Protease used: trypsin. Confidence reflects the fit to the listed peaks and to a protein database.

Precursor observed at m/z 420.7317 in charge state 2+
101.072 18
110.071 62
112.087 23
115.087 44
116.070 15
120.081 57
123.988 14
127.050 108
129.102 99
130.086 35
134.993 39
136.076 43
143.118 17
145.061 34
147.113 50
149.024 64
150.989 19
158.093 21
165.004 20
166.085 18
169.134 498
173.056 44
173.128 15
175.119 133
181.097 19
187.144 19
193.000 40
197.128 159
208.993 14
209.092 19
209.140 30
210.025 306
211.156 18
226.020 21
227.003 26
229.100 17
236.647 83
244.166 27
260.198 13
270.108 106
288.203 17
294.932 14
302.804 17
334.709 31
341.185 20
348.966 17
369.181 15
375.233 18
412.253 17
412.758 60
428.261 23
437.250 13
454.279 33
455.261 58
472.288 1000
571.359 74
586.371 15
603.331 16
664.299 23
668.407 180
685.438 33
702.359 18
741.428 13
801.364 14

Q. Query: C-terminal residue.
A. Arginine, R.

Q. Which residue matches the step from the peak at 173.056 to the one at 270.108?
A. Observed 97.052, residue mass 97.053, matched to proline (P).

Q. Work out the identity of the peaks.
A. Imm-R-NH3 112.087 | a2+ 145.061 | y1-NH3+ 158.093 | int(PV-CO) 169.134 | b2+ 173.056 | y1+ 175.119 | int(PV) 197.128 | y4++ 236.647 | b3+ 270.108 | y6++ 334.709 | a4+ 341.185 | b4+ 369.181 | y3+ 375.233 | y4-H2O+ 454.279 | y4-NH3+ 455.261 | y4+ 472.288 | y5+ 571.359 | y6+ 668.407

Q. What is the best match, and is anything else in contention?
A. GDPVPTVR (99%)

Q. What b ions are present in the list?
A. b2, b3 and b4.

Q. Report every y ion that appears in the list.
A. y1, y3, y4, y5 and y6.